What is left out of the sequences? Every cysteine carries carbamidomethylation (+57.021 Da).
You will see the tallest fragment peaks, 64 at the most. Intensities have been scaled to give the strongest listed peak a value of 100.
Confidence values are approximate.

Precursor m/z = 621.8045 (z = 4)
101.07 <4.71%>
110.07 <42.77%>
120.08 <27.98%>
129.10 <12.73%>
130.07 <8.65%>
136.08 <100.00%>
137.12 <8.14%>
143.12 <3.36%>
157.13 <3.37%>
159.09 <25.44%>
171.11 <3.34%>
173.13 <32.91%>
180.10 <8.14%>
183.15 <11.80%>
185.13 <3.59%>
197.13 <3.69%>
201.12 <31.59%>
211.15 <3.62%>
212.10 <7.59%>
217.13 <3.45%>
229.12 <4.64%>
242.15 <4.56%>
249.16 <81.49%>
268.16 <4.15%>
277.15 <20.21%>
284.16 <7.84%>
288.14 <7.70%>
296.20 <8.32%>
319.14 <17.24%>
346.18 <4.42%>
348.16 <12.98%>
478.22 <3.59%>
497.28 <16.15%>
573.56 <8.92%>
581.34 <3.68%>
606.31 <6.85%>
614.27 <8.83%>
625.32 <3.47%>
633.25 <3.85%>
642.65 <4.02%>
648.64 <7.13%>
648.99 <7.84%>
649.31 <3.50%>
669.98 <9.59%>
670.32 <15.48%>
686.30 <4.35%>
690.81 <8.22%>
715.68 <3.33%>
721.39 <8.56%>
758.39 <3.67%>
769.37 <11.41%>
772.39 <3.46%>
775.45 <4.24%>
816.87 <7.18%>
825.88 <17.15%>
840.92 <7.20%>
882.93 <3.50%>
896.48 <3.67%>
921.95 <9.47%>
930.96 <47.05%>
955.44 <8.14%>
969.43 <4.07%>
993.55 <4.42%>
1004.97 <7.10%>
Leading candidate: YLSIM[+15.9949]PLGTIHCIFHATGHHY - 90%
Modified residues: oxidation on M5
Matched peaks: 319.14 y2; 614.27 y5; 969.43 y8; 825.88 y14^2+; 930.96 y16^2+; 669.98 y17^3+; 277.15 b2; 758.39 b13^2+; 816.87 y14-H2O^2+; 921.95 y16-H2O^2+; 346.18 b3-H2O; 249.16 a2; 143.12 int(LG-CO); 171.11 int(LG); 173.13 int(LS-CO); 183.15 int(PL-CO); 201.12 int(LS); 211.15 int(PL); 268.16 int(PLG); 348.16 int(SIM[+15.9949]); 110.07 H immonium; 120.08 F immonium; 136.08 Y immonium; 670.32 y17^3+ isotope

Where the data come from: Derived from Homo sapiens. The sample: strain: Jurkat; extract: K-GG peptide immunoprecipitation; method: SILAC triple labelling (light/medium/heavy), basic reversed-phase fractionation; fraction: basic reversed-phase fraction 6. Fragmentation: HCD.